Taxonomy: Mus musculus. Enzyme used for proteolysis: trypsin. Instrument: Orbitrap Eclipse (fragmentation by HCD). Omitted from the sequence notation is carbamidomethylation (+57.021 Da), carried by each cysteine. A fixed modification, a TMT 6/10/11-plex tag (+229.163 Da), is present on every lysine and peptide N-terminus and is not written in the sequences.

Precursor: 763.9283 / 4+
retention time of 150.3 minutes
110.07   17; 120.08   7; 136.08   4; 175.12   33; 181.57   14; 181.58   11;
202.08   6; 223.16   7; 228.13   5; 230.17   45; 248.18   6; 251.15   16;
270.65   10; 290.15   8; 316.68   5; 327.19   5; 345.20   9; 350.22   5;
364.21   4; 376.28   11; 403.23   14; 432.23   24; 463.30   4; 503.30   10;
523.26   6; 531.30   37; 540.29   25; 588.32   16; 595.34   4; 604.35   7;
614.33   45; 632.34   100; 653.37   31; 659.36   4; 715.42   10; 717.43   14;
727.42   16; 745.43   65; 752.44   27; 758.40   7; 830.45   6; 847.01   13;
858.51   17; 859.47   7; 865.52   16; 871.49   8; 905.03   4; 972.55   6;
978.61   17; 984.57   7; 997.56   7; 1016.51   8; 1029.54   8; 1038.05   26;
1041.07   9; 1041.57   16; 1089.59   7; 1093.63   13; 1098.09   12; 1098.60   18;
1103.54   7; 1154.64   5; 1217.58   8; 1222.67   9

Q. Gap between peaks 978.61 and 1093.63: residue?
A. Peak-to-peak difference 115.02; matches aspartate (D), residue mass 115.03.

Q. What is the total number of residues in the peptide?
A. Peptide length = 23 residues.

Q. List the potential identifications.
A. DSVTILNSGEDKIEDILVLHLDR - 99%

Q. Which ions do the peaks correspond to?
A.
110.07: immonium H
175.12: y1
202.08: int(NS)
223.16: int(LH-CO)
228.13: int(LN)
230.17: tag ion
251.15: int(LH)
270.65: y4(2+)
290.15: y2
327.19: y5(2+)
345.20: b1
350.22: int(VLH)
403.23: y3
432.23: b2
463.30: int(LVLH)
503.30: a3
523.26: y4-NH3
531.30: b3
540.29: y4
604.35: a4
614.33: b4-H2O
632.34: b4
653.37: y5
659.36: int(GEDK)
715.42: int(EDKI)
717.43: a5
727.42: b5-H2O
745.43: b5
752.44: y6
847.01: y12(2+)
858.51: b6
859.47: b12(2+)
865.52: y7
972.55: b7
978.61: y8
997.56: y15(2+)
1029.54: b15-NH3(2+)
1038.05: b15(2+)
1041.07: y16(2+)
1041.57: b8-H2O
1089.59: y17-NH3(2+)
1093.63: y9
1098.09: y17(2+)
1098.60: b9-H2O
1154.64: y18(2+)
1222.67: y10

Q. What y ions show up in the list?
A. y1, y2, y3, y4, y5, y6, y7, y8, y9, y10, y12, y15, y16, y17 and y18.

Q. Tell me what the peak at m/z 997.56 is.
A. The peak at m/z 997.56 comes from y15(2+), that is, the last 15 residues (GEDKIEDILVLHLDR), charge 2+.

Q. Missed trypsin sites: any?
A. Number missed: 1, directly after K12.